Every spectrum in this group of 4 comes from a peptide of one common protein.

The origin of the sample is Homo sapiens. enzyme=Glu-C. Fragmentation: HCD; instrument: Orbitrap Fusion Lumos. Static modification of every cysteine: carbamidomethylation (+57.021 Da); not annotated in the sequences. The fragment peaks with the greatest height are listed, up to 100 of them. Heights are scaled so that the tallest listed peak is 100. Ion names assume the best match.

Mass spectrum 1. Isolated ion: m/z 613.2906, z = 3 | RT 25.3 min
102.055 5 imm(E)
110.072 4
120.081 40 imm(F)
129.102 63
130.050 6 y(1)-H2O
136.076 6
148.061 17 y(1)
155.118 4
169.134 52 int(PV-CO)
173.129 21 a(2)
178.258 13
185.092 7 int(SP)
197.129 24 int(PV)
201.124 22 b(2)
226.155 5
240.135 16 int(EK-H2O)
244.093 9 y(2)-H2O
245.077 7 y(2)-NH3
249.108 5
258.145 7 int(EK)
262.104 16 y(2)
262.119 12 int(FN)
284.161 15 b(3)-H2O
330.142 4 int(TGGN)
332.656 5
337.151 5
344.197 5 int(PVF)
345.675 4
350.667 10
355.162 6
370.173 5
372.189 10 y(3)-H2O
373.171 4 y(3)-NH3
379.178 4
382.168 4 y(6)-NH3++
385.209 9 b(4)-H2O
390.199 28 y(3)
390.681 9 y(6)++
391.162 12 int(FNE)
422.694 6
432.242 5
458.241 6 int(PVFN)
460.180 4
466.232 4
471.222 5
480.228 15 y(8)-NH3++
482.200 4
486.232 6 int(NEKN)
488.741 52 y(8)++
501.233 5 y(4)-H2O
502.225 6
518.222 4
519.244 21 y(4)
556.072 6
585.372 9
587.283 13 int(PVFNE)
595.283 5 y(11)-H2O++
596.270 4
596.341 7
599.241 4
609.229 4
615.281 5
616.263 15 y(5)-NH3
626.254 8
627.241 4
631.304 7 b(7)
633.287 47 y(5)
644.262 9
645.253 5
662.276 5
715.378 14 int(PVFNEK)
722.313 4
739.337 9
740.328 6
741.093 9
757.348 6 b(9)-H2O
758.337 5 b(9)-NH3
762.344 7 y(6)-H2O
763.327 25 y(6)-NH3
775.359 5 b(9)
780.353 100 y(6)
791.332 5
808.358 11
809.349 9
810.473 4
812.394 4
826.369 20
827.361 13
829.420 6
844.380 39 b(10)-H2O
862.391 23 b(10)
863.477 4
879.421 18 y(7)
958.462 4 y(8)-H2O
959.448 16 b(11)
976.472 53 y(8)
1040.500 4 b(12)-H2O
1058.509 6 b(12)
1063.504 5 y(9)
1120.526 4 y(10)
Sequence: LSTTGGNSGSPVFNEKNE [near certain, 99%]

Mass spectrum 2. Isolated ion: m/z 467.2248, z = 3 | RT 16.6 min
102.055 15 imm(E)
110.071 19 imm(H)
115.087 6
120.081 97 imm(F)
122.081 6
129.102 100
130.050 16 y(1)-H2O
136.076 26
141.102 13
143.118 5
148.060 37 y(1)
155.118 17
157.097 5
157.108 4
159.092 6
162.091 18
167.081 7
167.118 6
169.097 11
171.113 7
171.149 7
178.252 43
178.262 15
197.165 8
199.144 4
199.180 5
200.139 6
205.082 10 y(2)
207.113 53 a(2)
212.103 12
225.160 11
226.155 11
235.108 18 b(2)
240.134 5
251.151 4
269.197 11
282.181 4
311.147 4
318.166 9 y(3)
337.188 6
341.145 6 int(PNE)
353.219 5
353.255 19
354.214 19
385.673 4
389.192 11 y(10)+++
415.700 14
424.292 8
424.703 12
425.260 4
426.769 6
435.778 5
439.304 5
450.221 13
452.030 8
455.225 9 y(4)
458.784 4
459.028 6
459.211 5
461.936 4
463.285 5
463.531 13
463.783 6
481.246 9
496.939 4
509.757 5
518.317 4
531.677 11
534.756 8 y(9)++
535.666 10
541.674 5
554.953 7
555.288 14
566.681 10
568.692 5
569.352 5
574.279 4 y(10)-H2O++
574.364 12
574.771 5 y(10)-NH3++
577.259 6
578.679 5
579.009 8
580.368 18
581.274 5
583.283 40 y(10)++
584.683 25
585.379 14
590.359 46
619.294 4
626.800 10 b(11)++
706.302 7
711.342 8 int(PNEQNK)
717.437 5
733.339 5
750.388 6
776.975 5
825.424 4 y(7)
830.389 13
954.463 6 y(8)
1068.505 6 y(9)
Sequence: FSPNEQNKHIGE [near certain, 99%]

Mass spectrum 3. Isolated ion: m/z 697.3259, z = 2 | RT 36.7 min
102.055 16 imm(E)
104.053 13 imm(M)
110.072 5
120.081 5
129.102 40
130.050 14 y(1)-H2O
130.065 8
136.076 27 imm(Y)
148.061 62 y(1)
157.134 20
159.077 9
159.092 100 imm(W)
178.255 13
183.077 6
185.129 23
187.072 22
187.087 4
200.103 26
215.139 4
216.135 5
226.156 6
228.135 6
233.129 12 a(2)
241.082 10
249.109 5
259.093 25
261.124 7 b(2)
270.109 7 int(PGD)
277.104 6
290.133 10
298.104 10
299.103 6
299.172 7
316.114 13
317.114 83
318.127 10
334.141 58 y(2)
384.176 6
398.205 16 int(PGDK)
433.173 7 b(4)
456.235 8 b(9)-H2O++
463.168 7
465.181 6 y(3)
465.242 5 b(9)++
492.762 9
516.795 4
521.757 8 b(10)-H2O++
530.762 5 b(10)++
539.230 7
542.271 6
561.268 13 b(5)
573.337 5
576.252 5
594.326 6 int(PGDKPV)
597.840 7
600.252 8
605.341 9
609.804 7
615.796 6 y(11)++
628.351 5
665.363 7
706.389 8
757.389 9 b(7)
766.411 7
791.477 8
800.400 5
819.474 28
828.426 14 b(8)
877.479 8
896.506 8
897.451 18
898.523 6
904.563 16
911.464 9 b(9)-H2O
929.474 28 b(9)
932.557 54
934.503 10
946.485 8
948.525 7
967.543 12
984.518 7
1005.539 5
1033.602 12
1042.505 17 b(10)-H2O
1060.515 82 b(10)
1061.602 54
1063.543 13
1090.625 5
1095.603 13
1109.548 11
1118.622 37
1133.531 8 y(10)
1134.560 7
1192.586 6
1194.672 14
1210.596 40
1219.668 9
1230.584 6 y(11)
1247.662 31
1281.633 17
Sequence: YPGDKPVATMWE [near certain, 99%]

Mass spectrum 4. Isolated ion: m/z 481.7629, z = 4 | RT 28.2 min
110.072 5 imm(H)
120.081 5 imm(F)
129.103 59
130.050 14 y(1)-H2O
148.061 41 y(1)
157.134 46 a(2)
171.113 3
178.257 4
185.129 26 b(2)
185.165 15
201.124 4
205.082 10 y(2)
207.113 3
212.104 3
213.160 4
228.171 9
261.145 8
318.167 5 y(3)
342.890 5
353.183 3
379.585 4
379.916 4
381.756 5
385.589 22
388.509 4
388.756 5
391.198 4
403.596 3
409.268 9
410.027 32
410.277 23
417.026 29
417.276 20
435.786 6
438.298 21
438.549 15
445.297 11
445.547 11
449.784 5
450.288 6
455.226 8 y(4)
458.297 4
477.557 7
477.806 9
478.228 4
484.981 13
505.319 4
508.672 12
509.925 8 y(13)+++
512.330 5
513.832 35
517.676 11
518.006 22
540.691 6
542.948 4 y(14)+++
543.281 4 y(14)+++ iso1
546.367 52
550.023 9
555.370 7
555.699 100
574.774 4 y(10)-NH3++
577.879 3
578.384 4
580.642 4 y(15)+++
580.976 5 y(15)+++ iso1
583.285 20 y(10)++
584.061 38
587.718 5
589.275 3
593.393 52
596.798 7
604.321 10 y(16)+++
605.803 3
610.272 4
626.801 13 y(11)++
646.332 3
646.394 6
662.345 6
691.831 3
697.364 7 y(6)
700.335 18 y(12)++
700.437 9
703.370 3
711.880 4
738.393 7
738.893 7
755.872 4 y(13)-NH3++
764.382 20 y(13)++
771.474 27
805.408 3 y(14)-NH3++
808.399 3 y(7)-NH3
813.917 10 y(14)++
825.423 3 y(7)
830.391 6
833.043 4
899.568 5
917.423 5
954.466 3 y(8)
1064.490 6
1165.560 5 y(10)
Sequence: LAIVKFSPNEQNKHIGE [near certain, 99%]

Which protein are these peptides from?
Glutamyl endopeptidase (sspA, P0C1U8, Staphylococcus aureus).

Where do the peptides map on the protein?
LAIVKFSPNEQNKHIGE (162-178), FSPNEQNKHIGE (167-178), YPGDKPVATMWE (202-213), LSTTGGNSGSPVFNEKNE (230-247).

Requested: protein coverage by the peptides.
Out of 336 residues, 47; that is 14%.